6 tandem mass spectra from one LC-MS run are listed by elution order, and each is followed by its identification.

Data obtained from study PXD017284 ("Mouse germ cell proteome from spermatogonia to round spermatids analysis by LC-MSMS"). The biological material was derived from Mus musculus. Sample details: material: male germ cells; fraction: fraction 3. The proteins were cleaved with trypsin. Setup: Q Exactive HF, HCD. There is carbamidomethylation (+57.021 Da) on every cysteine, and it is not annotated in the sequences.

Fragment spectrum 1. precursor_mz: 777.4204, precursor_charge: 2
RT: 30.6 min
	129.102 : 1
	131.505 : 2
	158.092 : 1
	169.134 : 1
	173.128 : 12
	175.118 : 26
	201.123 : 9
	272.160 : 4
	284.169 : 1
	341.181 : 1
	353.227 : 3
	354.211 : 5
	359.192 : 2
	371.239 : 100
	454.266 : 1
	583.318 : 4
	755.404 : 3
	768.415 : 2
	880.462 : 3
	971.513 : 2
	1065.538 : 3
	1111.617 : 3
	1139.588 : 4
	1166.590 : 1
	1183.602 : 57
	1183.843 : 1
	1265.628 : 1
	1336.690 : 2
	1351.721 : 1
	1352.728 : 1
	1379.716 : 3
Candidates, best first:
1. TVASLGQGTRPDPVR | 0.90
Matched peaks: 371.239: y3, 1183.602: b12, 175.118: y1, 173.128: a2, 201.123: b2, 354.211: y3-17, 272.160: b3, 583.318: y5, 353.227: y3-18, 1065.538: y10-17, 1379.716: b14, 880.462: y8-17, 359.192: b4, 768.415: p-18^2, 1336.690: y13-17, 158.092: y1-17, 1352.728: a14+i, 341.181: b4-18, 454.266: b5-18, 1351.721: a14

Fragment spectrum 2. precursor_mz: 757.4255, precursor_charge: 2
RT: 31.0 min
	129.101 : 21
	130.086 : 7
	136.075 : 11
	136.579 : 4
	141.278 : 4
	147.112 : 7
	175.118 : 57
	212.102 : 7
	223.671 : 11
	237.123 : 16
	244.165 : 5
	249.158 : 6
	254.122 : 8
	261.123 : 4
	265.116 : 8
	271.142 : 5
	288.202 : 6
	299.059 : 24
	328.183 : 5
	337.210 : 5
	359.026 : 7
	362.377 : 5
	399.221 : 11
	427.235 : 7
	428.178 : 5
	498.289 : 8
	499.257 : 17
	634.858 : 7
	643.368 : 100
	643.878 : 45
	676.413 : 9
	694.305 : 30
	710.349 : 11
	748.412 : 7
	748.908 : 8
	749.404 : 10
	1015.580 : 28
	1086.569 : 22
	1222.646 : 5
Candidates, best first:
1. IDNRPLEKPYIR | 0.90
Matched peaks: 643.368: y10^2, 175.118: y1, 1015.580: y8, 499.257: b4, 136.075: immonium Y, 749.404: p-17^2+i, 676.413: y5, 748.908: p-17^2, 748.412: p-18^2, 634.858: y10-17^2, 288.202: y2, 261.123: internal-PY

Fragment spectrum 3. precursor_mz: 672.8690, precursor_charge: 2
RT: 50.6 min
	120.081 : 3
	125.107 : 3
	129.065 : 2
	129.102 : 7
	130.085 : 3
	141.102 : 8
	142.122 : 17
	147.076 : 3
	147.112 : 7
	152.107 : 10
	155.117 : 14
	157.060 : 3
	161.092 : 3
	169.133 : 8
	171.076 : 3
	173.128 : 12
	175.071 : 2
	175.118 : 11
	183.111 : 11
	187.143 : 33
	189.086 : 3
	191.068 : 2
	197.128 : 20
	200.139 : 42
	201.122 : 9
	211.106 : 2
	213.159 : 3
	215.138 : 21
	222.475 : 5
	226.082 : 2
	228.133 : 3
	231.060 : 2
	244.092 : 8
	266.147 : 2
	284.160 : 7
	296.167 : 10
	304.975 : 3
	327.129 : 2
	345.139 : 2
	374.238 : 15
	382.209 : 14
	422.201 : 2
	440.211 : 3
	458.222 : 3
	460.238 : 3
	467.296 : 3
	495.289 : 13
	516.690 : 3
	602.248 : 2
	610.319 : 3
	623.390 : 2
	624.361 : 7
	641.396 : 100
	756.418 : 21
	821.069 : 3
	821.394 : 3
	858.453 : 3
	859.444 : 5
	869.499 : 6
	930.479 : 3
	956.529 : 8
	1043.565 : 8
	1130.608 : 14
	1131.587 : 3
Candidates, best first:
1. LTSSSIDPGLNIK | 0.99
Matched peaks: 641.396: y6, 200.139: internal-LN-28, 187.143: a2, 756.418: y7, 215.138: b2, 197.128: b2-18, 374.238: y3, 1130.608: y11, 382.209: internal-PGLN, 495.289: internal-PGLNI, 173.128: internal-SI-28, 183.111: internal-SI-18, 201.122: internal-SI, 956.529: y9, 1043.565: y10, 147.112: y1, 284.160: b3-18, 129.102: y1-18, 624.361: y6-17, 869.499: y8, 171.076: internal-TS-18, 130.085: y1-17, 161.092: internal-TS-28, 189.086: internal-TS, 147.076: internal-SS-28, 228.133: internal-LN, 458.222: b5-18, 157.060: internal-SS-18, 175.071: internal-SS

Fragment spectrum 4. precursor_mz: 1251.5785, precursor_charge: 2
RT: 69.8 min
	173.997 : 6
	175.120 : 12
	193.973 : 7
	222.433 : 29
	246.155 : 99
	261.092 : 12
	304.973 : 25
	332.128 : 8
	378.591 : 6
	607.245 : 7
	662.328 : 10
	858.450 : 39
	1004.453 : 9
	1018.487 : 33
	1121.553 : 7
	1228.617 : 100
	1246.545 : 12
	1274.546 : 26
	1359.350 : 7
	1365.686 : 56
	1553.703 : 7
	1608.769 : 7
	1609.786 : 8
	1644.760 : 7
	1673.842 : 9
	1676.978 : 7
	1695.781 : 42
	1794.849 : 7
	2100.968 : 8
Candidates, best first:
1. MEAAGFTVSGADHPICPVMLGDAR | 0.99
Matched peaks: 1228.617: y11, 246.155: y2, 1365.686: y12, 1695.781: y16, 858.450: y8, 1018.487: y9, 1274.546: b13, 261.092: b2, 175.120: y1, 1246.545: a13, 662.328: y6, 1004.453: b11-18, 1609.786: y15+i, 332.128: b3, 1794.849: y17, 1608.769: y15, 1121.553: y22^2, 607.245: b6

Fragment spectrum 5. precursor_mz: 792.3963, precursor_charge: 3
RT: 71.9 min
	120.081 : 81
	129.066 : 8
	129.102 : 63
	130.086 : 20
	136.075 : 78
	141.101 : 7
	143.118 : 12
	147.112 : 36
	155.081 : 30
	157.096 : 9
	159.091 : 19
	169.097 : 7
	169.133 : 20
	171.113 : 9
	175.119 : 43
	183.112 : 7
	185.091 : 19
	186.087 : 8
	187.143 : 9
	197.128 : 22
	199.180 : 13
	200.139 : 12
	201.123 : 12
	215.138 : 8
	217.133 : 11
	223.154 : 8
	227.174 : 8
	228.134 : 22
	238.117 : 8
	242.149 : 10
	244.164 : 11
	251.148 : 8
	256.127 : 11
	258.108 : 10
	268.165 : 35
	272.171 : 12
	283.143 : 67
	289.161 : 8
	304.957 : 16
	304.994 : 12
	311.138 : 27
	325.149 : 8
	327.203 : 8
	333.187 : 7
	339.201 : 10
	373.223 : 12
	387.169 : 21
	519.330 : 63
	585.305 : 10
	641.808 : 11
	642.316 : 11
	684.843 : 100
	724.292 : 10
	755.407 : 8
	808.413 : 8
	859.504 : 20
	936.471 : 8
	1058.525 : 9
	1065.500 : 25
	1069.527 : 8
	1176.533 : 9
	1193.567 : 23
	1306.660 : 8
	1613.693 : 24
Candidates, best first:
1. VPSAMVGLGQEIQEQSSDPFKK | 0.99
Matched peaks: 120.081: immonium F, 129.102: y1-18, 519.330: y4, 147.112: y1, 1065.500: y9, 1193.567: y10, 197.128: b2, 228.134: internal-GLG, 387.169: internal-PSAM, 169.133: a2, 130.086: y1-17, 373.223: internal-PFK, 642.316: b7, 256.127: internal-PSA, 585.305: b6, 1176.533: y10-17, 755.407: b8, 808.413: y7, 1069.527: b11, 238.117: internal-PSA-18, 327.203: internal-VGLG, 1306.660: y11, 936.471: y8

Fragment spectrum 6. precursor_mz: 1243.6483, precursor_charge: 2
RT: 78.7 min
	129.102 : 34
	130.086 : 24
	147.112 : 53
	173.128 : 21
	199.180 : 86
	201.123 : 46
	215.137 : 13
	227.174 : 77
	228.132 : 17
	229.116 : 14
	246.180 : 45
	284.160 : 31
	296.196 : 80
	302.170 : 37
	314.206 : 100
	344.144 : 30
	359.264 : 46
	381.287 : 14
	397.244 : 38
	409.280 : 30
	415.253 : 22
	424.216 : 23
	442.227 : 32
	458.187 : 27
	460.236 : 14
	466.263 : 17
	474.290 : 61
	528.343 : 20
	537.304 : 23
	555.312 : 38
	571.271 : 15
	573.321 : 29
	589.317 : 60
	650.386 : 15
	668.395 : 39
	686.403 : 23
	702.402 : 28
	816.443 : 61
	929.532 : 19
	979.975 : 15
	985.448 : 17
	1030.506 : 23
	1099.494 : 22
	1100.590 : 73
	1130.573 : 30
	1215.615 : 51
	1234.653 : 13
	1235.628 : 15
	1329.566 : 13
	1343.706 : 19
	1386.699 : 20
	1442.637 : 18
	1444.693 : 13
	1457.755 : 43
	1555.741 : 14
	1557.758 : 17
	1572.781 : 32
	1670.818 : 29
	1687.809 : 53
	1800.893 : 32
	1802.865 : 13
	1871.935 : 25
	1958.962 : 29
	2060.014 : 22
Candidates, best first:
1. LISLTSALDDNKDGNINIDDLVK | 0.99
Matched peaks: 314.206: b3, 199.180: a2, 296.196: b3-18, 227.174: b2, 1100.590: y10, 474.290: y4, 816.443: y7, 589.317: y5, 1687.809: y15, 147.112: y1, 1215.615: y11, 359.264: y3, 201.123: internal-IS, 246.180: y2, 1457.755: y13, 668.395: b7-18, 302.170: internal-SLT, 129.102: y1-18, 1572.781: y14, 1800.893: y16, 284.160: internal-SLT-18, 409.280: b4-18, 344.144: internal-LDD, 1130.573: y21^2, 1958.962: y18, 702.402: y6, 458.187: internal-LDDN, 1871.935: y17, 130.086: y1-17, 686.403: b7, 1030.506: y19^2, 2060.014: y19, 415.253: internal-ISLT, 173.128: internal-IS-28, 1386.699: b13, 528.343: b5, 1343.706: y12, 929.532: y8, 1557.758: b15, 228.132: internal-NI, 979.975: y18^2, 1555.741: y14-17, 229.116: internal-LD, 215.137: internal-LT, 1234.653: p-18^2